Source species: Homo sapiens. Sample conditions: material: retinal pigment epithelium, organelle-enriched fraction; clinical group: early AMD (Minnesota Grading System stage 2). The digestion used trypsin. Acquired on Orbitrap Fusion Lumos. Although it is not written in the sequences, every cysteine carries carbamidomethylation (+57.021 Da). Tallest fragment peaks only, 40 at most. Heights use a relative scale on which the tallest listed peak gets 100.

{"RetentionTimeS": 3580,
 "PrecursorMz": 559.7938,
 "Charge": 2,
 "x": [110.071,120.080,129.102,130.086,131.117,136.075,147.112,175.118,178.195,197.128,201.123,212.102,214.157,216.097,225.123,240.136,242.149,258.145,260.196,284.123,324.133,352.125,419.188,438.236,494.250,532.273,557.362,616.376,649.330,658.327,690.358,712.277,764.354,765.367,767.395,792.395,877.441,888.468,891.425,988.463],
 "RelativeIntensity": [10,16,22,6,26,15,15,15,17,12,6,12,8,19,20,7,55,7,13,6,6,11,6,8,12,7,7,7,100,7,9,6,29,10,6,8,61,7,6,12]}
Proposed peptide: LQIDPNFGSK
Confidence: near certain, 99%
Other possibilities: n/a
Theoretical neutral mass: 1117.5768 Da; Precursor mass error: -3.3 ppm; Explained intensity: 59%; Bond coverage: 5 of 9; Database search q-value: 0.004; Organism: Homo sapiens; Precursor neutral mass: 1117.573 Da; Specificity: one end was not made by the enzyme
Ion assignments:
ion	m/z
F immonium	120.080
y1-18	129.102
y1-17	130.086
y1	147.112
int. PN	212.102
a2	214.157
b2-17	225.123
b2	242.149
y4	438.236
y9-18^2+	494.250
y6	649.330
y7	764.354
y8	877.441
y9-17	988.463